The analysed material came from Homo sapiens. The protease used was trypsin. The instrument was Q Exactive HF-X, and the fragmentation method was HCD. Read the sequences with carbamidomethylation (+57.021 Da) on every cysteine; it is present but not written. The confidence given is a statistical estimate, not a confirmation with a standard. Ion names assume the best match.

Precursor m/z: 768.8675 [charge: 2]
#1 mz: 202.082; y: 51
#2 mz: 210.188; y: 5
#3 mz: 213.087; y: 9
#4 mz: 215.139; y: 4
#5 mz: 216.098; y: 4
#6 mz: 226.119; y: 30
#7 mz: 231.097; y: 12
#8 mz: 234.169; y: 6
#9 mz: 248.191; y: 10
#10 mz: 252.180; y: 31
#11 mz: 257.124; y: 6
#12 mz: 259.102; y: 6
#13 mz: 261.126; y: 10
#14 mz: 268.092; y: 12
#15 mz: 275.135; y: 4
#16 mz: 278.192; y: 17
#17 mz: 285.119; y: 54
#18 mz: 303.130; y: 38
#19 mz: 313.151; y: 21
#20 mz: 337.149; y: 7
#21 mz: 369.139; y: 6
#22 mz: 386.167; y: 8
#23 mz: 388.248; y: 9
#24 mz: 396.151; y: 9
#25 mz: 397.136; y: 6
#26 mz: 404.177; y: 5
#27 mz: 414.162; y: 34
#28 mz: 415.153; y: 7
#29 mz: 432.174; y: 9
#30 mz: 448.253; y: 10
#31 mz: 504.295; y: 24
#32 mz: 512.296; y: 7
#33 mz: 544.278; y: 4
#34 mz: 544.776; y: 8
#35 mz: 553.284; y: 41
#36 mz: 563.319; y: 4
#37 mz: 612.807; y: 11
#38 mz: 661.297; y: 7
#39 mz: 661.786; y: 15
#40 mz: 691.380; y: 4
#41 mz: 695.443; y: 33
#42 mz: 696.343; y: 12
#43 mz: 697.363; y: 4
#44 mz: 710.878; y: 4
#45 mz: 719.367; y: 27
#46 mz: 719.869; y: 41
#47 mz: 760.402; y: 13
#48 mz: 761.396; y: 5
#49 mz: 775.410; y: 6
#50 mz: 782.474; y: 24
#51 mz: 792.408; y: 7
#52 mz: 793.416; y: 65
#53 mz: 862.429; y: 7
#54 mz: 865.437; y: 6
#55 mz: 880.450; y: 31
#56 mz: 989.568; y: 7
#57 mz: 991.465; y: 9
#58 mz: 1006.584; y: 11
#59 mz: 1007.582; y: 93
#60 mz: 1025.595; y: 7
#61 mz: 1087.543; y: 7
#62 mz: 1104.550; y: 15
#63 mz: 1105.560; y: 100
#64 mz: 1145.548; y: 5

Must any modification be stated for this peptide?
Yes, the peptide bears phosphorylation on S12 and a SILAC label on K14.

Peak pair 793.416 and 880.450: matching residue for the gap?
Delta = 87.034; match: serine (S) (residue mass 87.032).

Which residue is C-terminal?
Lysine, symbol K.

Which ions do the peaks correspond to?
* 248.191 = y2
* 793.416 = y7
* 880.450 = y8
* 1105.560 = y10
* 553.284 = y10++
* 202.082 = b2
* 303.130 = b3
* 432.174 = b4
* 388.248 = y4-H3PO4
* 695.443 = y7-H3PO4
* 775.410 = y7-H2O
* 782.474 = y8-H3PO4
* 1007.582 = y10-H3PO4
* 1087.543 = y10-H2O
* 504.295 = y10-H3PO4++
* 544.278 = y10-H2O++
* 544.776 = y10-NH3++
* 285.119 = b3-H2O
* 414.162 = b4-H2O
* 275.135 = a3
* 404.177 = a4
* 213.087 = internal TE-H2O
* 216.098 = internal NT
* 226.119 = internal PQ
* 231.097 = internal TE
* 313.151 = internal PQS

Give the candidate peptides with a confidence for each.
SNTEPQSPPIAS(+79.97)PK(+4.03)
ID confidence: 99%

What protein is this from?
TATA element modulatory factor (TMF1, P82094), residues 66 to 79.

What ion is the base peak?
m/z: 1105.560 | Ion: y10 | Description: the last 10 residues (PQSPPIASPK), charge 1+